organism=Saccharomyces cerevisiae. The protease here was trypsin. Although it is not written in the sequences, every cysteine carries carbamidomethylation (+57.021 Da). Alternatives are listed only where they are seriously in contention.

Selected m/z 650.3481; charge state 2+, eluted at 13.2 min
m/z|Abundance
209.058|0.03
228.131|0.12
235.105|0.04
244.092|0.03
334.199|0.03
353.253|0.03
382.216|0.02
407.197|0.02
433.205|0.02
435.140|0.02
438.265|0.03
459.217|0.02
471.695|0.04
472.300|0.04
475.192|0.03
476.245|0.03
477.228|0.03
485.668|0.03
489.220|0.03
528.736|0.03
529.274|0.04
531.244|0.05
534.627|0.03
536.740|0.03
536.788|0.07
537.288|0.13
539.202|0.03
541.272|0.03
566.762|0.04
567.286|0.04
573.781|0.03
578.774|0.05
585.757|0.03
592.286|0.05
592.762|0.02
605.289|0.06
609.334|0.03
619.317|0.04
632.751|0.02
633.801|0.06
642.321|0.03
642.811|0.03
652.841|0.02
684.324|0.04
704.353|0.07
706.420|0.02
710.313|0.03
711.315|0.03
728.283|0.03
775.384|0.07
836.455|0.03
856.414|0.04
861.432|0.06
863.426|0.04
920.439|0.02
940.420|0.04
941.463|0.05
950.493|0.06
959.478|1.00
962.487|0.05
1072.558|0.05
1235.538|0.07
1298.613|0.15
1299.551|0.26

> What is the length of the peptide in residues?
12 residues in total.

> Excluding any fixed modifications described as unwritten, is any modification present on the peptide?
No modifications to list.

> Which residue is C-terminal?
Lysine, written K.

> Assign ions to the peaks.
477.228  y4
605.289  y5
704.353  y6
775.384  y7
959.478  y9
1072.558  y10
536.788  y10 2+
228.131  b2
438.265  b4
459.217  y4-H2O
941.463  y9-H2O
244.092  internal NE

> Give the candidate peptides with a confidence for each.
NILPSAVQSNEK
P(correct): 0.99
Not ruled out: none

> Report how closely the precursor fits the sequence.
The error is -1.1 ppm, given a calculated m/z of 650.3488.

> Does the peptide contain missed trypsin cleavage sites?
No, none.

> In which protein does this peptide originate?
Vacuole transporter chaperone complex subunit 5 (VTC5, P38966), residues 342 to 353.